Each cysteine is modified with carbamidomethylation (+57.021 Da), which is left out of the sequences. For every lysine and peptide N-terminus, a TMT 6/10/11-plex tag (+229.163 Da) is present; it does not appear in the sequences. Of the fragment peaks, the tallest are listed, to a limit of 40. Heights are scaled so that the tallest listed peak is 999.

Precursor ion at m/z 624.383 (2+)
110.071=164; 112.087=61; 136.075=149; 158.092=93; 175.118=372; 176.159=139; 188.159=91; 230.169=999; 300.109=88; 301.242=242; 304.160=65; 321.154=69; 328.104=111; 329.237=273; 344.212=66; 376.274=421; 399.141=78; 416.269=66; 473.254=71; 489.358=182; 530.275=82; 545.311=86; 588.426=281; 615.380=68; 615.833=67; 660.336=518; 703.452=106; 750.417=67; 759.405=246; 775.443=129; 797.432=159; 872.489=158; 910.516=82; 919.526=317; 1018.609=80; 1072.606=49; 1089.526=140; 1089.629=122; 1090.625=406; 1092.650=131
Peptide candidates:
1. VSEDVIK (0.99)
Mods: only the fixed ones
Molecular formula: C50[13C]8H100N10[15N]2O17
Calculated mass: 1246.7538 Da
Share of listed intensity explained: 56%
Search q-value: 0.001
Protein: D-3-phosphoglycerate dehydrogenase (NEMVEDRAFT_v1g170150, A7SFV8)
Taxon: Nematostella vectensis
Neutral mass: 1246.751 Da
Order taken from the database: none
Fragment assignments: 376.274 [y1], 489.358 [y2], 588.426 [y3], 703.452 [y4], 919.526 [y6], 329.237 [b1], 416.269 [b2], 545.311 [b3], 660.336 [b4], 759.405 [b5], 872.489 [b6], 301.242 [a1], 615.380 [p-H2O++], 230.169 [cleaved tag]

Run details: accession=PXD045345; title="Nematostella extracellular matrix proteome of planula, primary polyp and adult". Species sampled: Nematostella vectensis. Conditions of this sample: material: decellularized mesoglea (extracellular matrix). The sample was digested using trypsin. Instrument = Q Exactive.